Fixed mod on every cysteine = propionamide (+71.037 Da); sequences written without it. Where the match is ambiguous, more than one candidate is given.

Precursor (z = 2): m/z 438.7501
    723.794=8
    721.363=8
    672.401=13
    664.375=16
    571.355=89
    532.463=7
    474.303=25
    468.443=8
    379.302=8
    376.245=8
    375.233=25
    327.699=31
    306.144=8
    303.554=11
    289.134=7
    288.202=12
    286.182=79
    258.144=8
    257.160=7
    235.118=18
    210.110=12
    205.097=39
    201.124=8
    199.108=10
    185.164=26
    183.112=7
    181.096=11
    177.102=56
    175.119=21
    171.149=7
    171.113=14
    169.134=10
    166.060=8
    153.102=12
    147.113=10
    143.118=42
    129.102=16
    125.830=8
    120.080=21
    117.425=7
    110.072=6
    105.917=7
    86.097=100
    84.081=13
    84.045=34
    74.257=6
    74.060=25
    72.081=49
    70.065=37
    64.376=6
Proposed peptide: GFTPVSLR (0.99)
Precursor error: -1.0 ppm
Share of listed intensity explained: 66%
Bonds covered: 6 of 7
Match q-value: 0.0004
Species: Bos taurus
Measured neutral mass: 875.486 Da
Stretches of unproven order: G1-F2
Matched peaks:
70.065	imm. P
72.081	imm. V
74.060	imm. T
86.097	imm. L/I
120.080	imm. F
171.113	internal TP-28
175.119	y1
177.102	a2
181.096	internal TP-18
183.112	internal SL-18
199.108	internal TP
201.124	internal SL
205.097	b2
286.182	y5(2+)
288.202	y2
306.144	b3
327.699	y6-18(2+)
375.233	y3
474.303	y4
571.355	y5
672.401	y6

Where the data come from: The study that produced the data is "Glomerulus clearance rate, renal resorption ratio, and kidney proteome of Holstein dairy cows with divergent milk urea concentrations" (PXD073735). Sample origin: Bos taurus. Protein cleavage by trypsin. The peptides were measured on Q Exactive HF.